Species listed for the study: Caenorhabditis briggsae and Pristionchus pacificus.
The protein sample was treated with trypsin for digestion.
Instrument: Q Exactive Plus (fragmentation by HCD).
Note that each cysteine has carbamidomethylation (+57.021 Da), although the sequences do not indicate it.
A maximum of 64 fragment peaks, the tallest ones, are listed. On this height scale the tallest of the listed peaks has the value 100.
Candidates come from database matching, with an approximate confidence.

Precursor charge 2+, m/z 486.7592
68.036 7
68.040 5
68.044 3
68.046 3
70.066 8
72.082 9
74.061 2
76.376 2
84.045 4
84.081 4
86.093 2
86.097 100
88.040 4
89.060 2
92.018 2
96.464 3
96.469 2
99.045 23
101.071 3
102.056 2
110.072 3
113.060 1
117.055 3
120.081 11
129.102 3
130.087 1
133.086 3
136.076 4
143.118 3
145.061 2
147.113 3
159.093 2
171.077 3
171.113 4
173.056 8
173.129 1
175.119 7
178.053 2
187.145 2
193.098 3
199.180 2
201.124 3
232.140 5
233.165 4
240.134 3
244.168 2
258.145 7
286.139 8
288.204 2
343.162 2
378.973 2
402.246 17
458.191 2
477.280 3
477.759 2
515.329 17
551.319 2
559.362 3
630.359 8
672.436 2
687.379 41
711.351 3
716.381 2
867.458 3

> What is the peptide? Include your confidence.
DGLGDLGIGR (high, 99%)

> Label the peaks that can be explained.
175.119	y1
232.140	y2
402.246	y4
515.329	y5
630.359	y6
687.379	y7
173.056	b2
286.139	b3
343.162	b4
458.191	b5
88.040	a1
145.061	a2
258.145	a3
477.759	prec-H2O++
143.118	internal-GL-CO
171.113	internal-GL
86.097	imm. L/I

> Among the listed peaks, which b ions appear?
b2, b3, b4 and b5.